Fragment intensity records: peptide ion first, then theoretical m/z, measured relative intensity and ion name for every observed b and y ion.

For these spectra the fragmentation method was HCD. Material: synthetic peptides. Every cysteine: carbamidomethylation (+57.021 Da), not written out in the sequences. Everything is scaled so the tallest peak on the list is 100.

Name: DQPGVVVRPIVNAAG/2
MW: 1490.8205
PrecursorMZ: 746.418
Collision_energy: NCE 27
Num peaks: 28
147.076 8 y2
218.114 7 y3
244.093 75 b2
332.156 8 y4
341.146 2 b3
398.167 12 b4
426.240 1 b8++
431.225 3 y5
497.235 18 b5
580.843 1 b11++
596.304 7 b6
624.875 100 y13++
637.864 3 b12++
641.362 11 y7
673.383 10 b13++
695.372 3 b7
708.902 3 b14++
797.463 18 y8
851.473 11 b8
896.531 29 y9
995.600 54 y10
1061.610 5 b10
1094.668 7 y11
1151.690 12 y12
1160.679 11 b11
1248.742 66 y13
1274.722 4 b12
1345.759 2 b13

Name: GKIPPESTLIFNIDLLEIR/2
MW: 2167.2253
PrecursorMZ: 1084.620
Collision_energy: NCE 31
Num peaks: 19
175.119 5 y1
186.124 9 b2
288.203 6 y2
299.208 5 b3
396.261 3 b4
643.414 10 y5
758.441 2 y6
871.525 1 y7
886.993 5 y15++
923.520 2 b9
935.520 100 y16++
985.568 5 y8
1132.636 13 y9
1245.720 7 y10
1358.804 3 y11
1459.852 2 y12
1546.884 4 y13
1772.979 7 y15
1870.032 9 y16

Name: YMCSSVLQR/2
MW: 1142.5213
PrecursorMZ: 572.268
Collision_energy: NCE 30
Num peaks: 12
175.119 14 y1
295.111 15 b2
303.178 5 y2
416.262 12 y3
425.216 11 y7++
455.142 6 b3
490.736 2 y8++
515.330 7 y4
602.362 20 y5
689.394 46 y6
849.425 100 y7
980.465 13 y8

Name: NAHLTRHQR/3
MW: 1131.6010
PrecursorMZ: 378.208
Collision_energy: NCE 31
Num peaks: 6
175.119 83 y1
349.196 20 y5++
405.738 100 y6++
440.236 13 y3
474.268 53 y7++
509.786 17 y8++

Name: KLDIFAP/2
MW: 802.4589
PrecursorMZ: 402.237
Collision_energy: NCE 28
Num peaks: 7
116.071 100 y1
187.108 15 y2
242.186 1 b2
357.213 7 b3
470.297 14 b4
617.366 16 b5
688.403 14 b6

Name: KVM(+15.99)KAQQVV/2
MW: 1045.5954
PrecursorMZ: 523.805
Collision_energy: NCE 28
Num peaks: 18
118.086 5 y1
217.155 18 y2
228.171 7 b2
345.213 4 y3
351.702 10 b6++
375.206 25 b3
415.731 22 b7++
459.758 2 y8++
465.266 100 b8++
473.272 2 y4
503.301 9 b4
574.338 5 b5
672.404 7 y6
702.397 19 b6
819.439 18 y7
830.455 17 b7
918.508 16 y8
929.524 3 b8

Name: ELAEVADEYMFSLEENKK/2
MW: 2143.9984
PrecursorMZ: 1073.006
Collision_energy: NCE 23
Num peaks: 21
389.251 21 y3
443.214 51 b4
518.293 19 y4
542.282 69 b5
613.319 37 b6
647.336 42 y5
728.346 45 b7
847.452 84 y7
851.903 19 y14++
857.389 17 b8
916.425 44 y15++
951.943 100 y16++
994.520 62 y8
1008.485 17 y17++
1020.452 44 b9
1125.561 65 y9
1151.493 13 b10
1288.624 60 y10
1417.667 56 y11
1532.694 40 y12
1603.731 70 y13

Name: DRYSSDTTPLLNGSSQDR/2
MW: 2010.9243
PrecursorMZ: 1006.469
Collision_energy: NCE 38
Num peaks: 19
175.119 97 y1
272.135 26 b2
290.146 8 y2
609.263 20 b5
649.290 16 y6
724.290 100 b6
763.333 21 y7
825.337 5 b7
876.417 15 y8
926.385 20 b8
948.956 44 y17++
1086.554 59 y10
1136.522 6 b10
1187.601 7 y11
1249.606 6 b11
1288.649 57 y12
1363.649 6 b12
1577.740 7 y15
1837.820 7 b17

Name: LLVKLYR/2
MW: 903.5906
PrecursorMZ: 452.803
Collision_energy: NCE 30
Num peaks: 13
175.119 10 y1
227.175 50 b2
290.184 12 y4++
326.244 3 b3
338.182 9 y2
339.719 29 y5++
396.261 32 y6++
451.266 40 y3
454.339 2 b4
567.423 1 b5
579.361 70 y4
678.430 100 y5
791.514 15 y6